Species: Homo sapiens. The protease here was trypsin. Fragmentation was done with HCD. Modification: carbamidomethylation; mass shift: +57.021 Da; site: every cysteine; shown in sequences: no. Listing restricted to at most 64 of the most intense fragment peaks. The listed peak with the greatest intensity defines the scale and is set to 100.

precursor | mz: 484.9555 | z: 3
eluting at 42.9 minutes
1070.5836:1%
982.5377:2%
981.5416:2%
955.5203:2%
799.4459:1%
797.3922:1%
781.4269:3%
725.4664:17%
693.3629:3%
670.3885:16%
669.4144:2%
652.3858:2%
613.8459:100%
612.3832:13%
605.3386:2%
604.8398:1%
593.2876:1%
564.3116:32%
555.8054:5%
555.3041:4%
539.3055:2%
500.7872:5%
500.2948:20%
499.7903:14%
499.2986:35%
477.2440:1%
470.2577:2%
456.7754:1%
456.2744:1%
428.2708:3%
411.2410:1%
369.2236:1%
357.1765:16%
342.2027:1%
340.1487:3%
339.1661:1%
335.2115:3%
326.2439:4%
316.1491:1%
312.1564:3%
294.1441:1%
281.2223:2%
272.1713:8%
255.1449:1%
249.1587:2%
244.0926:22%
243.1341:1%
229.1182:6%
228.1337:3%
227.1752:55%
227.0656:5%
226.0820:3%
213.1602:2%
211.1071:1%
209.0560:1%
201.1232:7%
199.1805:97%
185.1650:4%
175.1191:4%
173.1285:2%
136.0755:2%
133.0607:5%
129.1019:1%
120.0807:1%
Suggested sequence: LLVQ(deam)SIELQRPR [99%]
Modified residues: deamidation on Q4 | Chemical formula: C64H113N19O19 | Calculated mass: 1451.8460 Da | Error: -0.9 ppm | Matched intensity: 68% | Source protein: Vam6/Vps39-like protein (VPS39, Q96JC1) | Position in protein: 274-285 | Order not fixed by the main ion series: I6-E7, L8-Q9
Interpreted peaks: 175.1191 = y1+, 272.1713 = y2+, 428.2708 = y3+, 669.4144 = y5+, 335.2115 = y5++, 456.2744 = y7++, 499.7903 = y8++, 564.3116 = y9++, 613.8459 = y10++, 670.3885 = y11++, 227.1752 = b2+, 326.2439 = b3+, 255.1449 = y2-NH3+, 539.3055 = y4-NH3+, 652.3858 = y5-NH3+, 781.4269 = y6-NH3+, 981.5416 = y8-NH3+, 555.3041 = y9-H2O++, 604.8398 = y10-H2O++, 605.3386 = y10-NH3++, 199.1805 = a2+, 173.1285 = internal SI-CO, 185.1650 = internal LV-CO, 201.1232 = internal SI, 213.1602 = internal LV, 229.1182 = internal VQ(deam), 243.1341 = internal IE, 316.1491 = internal VQ(deam)S, 342.2027 = internal LVQ(deam), 555.8054 = y9-H2O++ M+1, 982.5377 = y8-NH3+ M+1